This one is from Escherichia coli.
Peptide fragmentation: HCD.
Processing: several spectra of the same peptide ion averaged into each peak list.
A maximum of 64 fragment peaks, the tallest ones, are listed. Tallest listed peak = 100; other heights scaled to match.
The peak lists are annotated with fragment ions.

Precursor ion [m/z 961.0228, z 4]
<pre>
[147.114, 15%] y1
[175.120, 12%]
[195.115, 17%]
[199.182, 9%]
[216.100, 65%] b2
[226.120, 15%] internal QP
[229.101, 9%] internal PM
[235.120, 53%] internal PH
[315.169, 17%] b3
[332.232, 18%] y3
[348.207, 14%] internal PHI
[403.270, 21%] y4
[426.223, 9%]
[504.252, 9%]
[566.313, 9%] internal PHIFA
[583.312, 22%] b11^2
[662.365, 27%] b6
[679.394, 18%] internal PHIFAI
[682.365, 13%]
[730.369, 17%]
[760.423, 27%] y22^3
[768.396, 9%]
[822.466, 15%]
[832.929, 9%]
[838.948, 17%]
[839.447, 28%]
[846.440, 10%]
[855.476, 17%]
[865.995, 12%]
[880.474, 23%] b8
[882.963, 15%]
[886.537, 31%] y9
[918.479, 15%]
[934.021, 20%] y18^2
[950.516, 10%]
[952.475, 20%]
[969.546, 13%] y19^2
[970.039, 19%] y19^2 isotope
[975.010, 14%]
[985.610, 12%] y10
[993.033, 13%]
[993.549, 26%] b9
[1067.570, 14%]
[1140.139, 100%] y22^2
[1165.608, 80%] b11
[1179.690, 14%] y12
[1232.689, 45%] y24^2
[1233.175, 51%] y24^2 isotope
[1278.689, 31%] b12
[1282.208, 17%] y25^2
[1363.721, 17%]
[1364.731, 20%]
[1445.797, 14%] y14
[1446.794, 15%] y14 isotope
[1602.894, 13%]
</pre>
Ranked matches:
#1 TNVPHIFAIGDIVGQPMLAHKGVHEGHVAAEVIAGKK - 0.99
Modified residues: none | Bonds covered: 18 of 36 | Source protein: Dihydrolipoyl dehydrogenase (lpdA, P0A9P0) | Species: Escherichia coli